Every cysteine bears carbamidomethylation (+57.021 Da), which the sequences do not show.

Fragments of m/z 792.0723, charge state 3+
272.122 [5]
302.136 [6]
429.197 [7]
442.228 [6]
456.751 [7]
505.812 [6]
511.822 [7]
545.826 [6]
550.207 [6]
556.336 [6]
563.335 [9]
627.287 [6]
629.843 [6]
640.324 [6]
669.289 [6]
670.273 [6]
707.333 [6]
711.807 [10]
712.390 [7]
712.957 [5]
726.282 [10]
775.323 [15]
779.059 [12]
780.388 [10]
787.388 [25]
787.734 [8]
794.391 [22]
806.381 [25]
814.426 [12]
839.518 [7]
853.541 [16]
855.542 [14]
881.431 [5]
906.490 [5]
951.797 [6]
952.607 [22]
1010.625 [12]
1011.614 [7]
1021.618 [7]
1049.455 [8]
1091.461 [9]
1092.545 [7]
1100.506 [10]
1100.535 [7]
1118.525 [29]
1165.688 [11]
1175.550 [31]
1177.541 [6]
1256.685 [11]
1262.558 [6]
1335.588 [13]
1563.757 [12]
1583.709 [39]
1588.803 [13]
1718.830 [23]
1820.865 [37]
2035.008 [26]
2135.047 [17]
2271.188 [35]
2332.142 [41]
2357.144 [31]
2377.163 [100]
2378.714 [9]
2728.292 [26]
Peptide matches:
1. LVK[hydroxyisobutyryl]EIIAVSCGPSQCQETIR (30%)
2. another sequence or form (70%)
Precursor neutral mass: 2373.195 Da
Marked peaks: 556.34 is b4 | 711.81 is y12++ | 712.39 is b13-NH3++ | 806.38 is y6 | 853.54 is b7 | 952.61 is b8 | 1021.62 is b9-H2O | 1100.51 is y9-H2O | 1100.54 is b19++ | 1118.53 is y9 | 1175.55 is y10 | 1256.69 is b11 | 1335.59 is y11

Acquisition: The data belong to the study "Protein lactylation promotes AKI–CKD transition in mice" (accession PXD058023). In terms of species, the sample is from Mus musculus. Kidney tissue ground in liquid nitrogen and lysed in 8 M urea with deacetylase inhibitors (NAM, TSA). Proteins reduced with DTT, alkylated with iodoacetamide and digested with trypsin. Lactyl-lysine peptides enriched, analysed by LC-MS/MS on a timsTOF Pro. Recorded for this sample: material: kidney. The peptides result from digestion with trypsin. The experiment used timsTOF Pro as its mass spectrometer. Where isotope peaks gave a fragment's charge, it was converted to its singly charged m/z.